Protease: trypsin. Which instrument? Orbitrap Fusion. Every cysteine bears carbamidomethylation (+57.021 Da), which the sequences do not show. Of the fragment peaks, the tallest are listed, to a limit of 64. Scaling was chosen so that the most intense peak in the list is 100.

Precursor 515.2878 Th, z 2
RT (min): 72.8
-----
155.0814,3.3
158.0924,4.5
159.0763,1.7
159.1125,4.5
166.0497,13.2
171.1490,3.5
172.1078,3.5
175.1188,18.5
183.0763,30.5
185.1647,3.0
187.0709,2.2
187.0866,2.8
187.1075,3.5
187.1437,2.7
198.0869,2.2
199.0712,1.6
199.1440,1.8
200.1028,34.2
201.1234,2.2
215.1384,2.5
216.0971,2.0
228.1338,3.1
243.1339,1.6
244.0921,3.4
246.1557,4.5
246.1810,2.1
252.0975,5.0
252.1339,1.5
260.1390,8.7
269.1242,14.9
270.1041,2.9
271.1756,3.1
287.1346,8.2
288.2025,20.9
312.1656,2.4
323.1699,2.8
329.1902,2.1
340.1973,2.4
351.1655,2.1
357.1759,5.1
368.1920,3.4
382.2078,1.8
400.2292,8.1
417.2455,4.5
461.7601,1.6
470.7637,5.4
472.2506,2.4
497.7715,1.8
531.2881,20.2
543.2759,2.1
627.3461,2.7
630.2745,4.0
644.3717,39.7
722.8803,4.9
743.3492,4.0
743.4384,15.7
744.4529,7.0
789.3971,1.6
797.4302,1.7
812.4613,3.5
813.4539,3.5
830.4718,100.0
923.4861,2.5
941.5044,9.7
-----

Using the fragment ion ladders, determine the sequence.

The neutral mass is 1028.561 Da for the 2+ precursor at m/z 515.2878.

y series, read from the C-terminus, beginning at water plus a proton (19.018):
y1 175.1188: +156.1010 = R
y2 288.2025: +113.0837 = L/I
y3 417.2455: +129.0430 = E
y4 531.2881: +114.0426 = N
y5 644.3717: +113.0836 = L/I
y6 743.4384: +99.0667 = V
y7 830.4718: +87.0334 = S
Mass difference, last y ion to MH+: 199.10 = a gap, perhaps A + Q

b series read N-terminus first; origin at a proton (1.007):
b2 200.1028: +199.0955 = a gap, perhaps A + Q
b3 287.1346: +87.0318 = S

Partial sequence: [gap 199.0955]SVLNELR. I and L are not distinguished.

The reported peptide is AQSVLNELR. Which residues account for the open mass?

- AQ: calculated 199.096, observed 199.0955
Whole peptide: calculated 1028.561 Da, measured 1028.561.

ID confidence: near certain, 99%
Explained peaks: 175.1188 y1; 288.2025 y2; 417.2455 y3; 531.2881 y4; 644.3717 y5; 743.4384 y6; 830.4718 y7; 200.1028 b2; 287.1346 b3; 158.0924 y1-NH3; 271.1756 y2-NH3; 627.3461 y5-NH3; 812.4613 y7-H2O; 941.5044 y8-NH3; 470.7637 y8-H2O 2+; 183.0763 b2-NH3; 269.1242 b3-H2O; 368.1920 b4-H2O; 172.1078 a2; 159.1125 int(SV-CO); 187.1075 int(SV); 198.0869 int(QS-H2O); 215.1384 int(EL-CO); 216.0971 int(QS); 228.1338 int(LN); 243.1339 int(EL); 244.0921 int(NE); 357.1759 int(LNE)